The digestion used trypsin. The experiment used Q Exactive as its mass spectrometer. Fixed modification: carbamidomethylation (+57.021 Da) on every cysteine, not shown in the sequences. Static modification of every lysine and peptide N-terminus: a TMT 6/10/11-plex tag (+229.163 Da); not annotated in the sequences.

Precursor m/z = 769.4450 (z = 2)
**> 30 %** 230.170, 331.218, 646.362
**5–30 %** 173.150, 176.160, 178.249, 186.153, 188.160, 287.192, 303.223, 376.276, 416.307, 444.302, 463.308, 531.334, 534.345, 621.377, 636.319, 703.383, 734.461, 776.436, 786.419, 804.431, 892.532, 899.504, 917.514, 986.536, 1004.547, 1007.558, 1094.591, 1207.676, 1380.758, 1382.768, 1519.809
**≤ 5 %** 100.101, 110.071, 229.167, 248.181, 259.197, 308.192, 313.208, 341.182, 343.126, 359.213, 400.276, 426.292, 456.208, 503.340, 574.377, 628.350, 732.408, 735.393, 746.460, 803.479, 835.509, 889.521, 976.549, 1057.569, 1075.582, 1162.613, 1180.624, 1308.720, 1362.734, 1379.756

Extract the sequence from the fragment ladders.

Converting the precursor at m/z 769.4450 (2+) to neutral mass gives 1536.875 Da.

The y ions, taken from the C-terminus, build up from water plus a proton (19.018):
y1 376.276: +357.258 = K(+229.16)
y2 463.308: +87.032 = S
y3 534.345: +71.037 = A
y4 621.377: +87.032 = S
y5 734.461: +113.084 = L/I
y6 835.509: +101.048 = T
y7 892.532: +57.023 = G
y8 1007.558: +115.026 = D
y9 1094.591: +87.033 = S
y10 1207.676: +113.085 = L/I
Taking the last y ion from MH+ leaves 330.21 = T with the terminal +229.16

b ions: N-terminus first, starting mass one proton (1.007):
b1 331.218: +330.211 = T with the terminal +229.16
b2 444.302: +113.084 = L/I
b3 531.334: +87.032 = S
b4 646.362: +115.028 = D
b5 703.383: +57.021 = G
b6 804.431: +101.048 = T
b7 917.514: +113.083 = L/I
b8 1004.547: +87.033 = S
b9 1075.582: +71.035 = A
b10 1162.613: +87.031 = S
Spacing between the final b ion and MH+ minus water: 357.26 = K(+229.16)

matched_peptide = TISDGTISASK; calculated_mass = 1536.876 Da. These steps cannot tell L from I.

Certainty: 99%
Fragment matches: 376.276 -> y1+, 463.308 -> y2+, 534.345 -> y3+, 621.377 -> y4+, 734.461 -> y5+, 835.509 -> y6+, 892.532 -> y7+, 1007.558 -> y8+, 1094.591 -> y9+, 1207.676 -> y10+, 331.218 -> b1+, 444.302 -> b2+, 531.334 -> b3+, 646.362 -> b4+, 703.383 -> b5+, 804.431 -> b6+, 917.514 -> b7+, 1004.547 -> b8+, 1075.582 -> b9+, 1162.613 -> b10+, 426.292 -> b2-H2O+, 628.350 -> b4-H2O+, 786.419 -> b6-H2O+, 899.504 -> b7-H2O+, 986.536 -> b8-H2O+, 1057.569 -> b9-H2O+, 303.223 -> a1+, 416.307 -> a2+, 503.340 -> a3+, 776.436 -> a6+, 889.521 -> a7+, 976.549 -> a8+, 230.170 -> intact tag